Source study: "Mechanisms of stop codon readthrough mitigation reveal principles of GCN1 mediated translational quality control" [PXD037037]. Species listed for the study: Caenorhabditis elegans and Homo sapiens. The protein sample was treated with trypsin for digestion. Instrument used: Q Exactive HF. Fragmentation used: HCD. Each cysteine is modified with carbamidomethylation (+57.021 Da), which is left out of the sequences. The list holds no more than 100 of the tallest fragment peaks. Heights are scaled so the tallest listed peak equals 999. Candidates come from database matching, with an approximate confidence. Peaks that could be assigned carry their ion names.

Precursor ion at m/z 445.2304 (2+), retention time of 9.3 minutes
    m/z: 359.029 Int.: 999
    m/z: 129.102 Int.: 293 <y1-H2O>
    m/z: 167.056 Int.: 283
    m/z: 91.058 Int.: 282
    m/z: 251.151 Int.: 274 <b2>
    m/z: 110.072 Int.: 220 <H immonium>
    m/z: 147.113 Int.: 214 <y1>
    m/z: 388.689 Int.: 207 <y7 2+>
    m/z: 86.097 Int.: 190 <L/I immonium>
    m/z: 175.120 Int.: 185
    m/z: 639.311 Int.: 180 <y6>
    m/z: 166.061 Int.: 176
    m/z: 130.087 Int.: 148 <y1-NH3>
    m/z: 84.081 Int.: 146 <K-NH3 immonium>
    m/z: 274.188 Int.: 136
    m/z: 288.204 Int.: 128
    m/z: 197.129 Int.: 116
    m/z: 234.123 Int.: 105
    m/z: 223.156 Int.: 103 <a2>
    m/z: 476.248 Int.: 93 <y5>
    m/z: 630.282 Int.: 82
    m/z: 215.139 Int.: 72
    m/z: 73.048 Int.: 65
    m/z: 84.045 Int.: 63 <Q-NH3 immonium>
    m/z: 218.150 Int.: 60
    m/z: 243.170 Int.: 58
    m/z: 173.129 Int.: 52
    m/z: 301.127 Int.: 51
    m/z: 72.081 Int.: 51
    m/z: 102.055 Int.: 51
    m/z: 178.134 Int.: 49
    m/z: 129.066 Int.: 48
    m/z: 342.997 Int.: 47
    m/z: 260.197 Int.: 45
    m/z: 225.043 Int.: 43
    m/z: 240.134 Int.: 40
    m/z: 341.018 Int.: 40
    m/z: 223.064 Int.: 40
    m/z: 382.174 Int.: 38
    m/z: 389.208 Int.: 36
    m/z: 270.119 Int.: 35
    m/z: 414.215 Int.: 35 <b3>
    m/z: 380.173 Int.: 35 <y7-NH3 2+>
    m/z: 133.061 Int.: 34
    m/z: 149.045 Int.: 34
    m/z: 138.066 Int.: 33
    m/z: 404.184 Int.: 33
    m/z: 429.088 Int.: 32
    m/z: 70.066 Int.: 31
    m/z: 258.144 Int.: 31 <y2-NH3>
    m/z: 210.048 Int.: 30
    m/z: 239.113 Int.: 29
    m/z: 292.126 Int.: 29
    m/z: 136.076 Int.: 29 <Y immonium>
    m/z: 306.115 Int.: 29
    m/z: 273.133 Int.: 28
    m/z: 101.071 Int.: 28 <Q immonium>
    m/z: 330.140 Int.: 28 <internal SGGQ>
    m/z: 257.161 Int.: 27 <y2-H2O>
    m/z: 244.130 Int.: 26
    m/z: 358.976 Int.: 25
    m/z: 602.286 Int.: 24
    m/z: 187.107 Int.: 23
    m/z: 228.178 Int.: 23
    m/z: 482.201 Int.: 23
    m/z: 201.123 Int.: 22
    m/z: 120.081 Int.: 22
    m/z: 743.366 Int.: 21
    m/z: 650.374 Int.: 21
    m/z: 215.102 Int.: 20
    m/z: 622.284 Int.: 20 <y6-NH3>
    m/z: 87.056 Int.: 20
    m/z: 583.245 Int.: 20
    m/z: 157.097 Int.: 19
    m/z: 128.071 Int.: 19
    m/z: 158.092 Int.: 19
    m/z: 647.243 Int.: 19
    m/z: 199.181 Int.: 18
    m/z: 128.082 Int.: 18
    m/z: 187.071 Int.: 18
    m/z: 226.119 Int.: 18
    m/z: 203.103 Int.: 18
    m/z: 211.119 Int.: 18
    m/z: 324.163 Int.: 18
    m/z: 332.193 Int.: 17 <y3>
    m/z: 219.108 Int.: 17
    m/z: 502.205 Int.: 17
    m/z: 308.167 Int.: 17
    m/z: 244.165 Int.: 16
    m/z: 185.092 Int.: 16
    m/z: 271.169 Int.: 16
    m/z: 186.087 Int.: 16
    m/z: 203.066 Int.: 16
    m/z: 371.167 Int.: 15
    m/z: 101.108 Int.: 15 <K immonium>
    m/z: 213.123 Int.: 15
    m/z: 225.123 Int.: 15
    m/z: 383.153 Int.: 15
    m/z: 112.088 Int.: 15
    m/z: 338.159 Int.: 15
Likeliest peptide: LHYSGGQK (secure, 99%)
Molecular formula: C39H60N12O12
Precursor error: +1.0 ppm
Explained intensity: 35%
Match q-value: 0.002
Source protein: Single-stranded DNA-binding protein, mitochondrial (mtss-1, P34496)
Protein's organism: Caenorhabditis elegans
Residues whose order the peaks leave open: S4-G5, G6-Q7